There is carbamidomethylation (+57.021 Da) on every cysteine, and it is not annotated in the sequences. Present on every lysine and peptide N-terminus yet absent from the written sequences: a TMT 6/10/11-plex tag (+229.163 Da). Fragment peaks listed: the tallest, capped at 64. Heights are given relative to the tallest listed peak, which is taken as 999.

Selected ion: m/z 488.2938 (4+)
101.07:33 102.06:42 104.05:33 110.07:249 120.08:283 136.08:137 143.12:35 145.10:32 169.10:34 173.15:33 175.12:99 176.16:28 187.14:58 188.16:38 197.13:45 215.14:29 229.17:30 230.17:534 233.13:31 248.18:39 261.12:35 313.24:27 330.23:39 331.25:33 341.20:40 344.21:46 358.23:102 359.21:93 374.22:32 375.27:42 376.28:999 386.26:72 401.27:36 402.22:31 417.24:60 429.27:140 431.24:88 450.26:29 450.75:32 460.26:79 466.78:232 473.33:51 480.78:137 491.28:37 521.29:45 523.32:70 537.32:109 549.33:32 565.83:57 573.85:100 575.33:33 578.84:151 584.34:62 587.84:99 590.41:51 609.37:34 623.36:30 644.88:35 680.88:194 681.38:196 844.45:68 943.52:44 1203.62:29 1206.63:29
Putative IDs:
1) SQRPYVLTADTLK: 98%
PTMs: only the fixed ones
Calculated monoisotopic mass: 1949.1352 Da
Error: +5.6 ppm
Matched intensity: 55%
Bond coverage: 7 of 12
From protein: Collagen alpha-3(VI) chain (Col6a3, E9PWQ3)
Residues: 1916-1928
Taxon: Mus musculus
Measured neutral mass: 1949.146 Da
Order taken from the database: S1-Y5, T11-L12
Explained peaks:
101.07 33 imm(Q)
102.06 42 none
104.05 33 none
110.07 249 none
120.08 283 none
136.08 137 imm(Y)
143.12 35 none
145.10 32 none
169.10 34 none
173.15 33 none
175.12 99 none
176.16 28 none
187.14 58 LT-CO internal
188.16 38 none
197.13 45 LT-H2O internal
215.14 29 LT internal
229.17 30 none
230.17 534 cleaved tag
233.13 31 PY-CO internal
248.18 39 none
261.12 35 PY internal
313.24 27 none
330.23 39 none
331.25 33 none
341.20 40 b(4)-NH3++
344.21 46 y(4)-H2O++
358.23 102 none
359.21 93 none
374.22 32 none
375.27 42 none
376.28 999 y(1)
386.26 72 none
401.27 36 none
402.22 31 none
417.24 60 none
429.27 140 none
431.24 88 b(5)++
450.26 29 none
450.75 32 none
460.26 79 none
466.78 232 none
473.33 51 none
480.78 137 b(6)++
491.28 37 none
521.29 45 none
523.32 70 none
537.32 109 b(7)++
549.33 32 none
565.83 57 none
573.85 100 none
575.33 33 none
578.84 151 b(8)-H2O++
584.34 62 b(3)-NH3
587.84 99 b(8)++
590.41 51 y(3)
609.37 34 none
623.36 30 b(9)++
644.88 35 none
680.88 194 b(10)++
681.38 196 b(10)++ 13C
844.45 68 b(5)-NH3
943.52 44 b(6)-NH3
1203.62 29 none
1206.63 29 none

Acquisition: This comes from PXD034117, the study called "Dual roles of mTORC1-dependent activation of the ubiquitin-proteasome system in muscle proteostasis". Organism(s): Mus musculus. Recorded for this sample: material: skeletal muscle. Peptides were generated by digestion with trypsin. Mass spectrometer used: Q Exactive HF.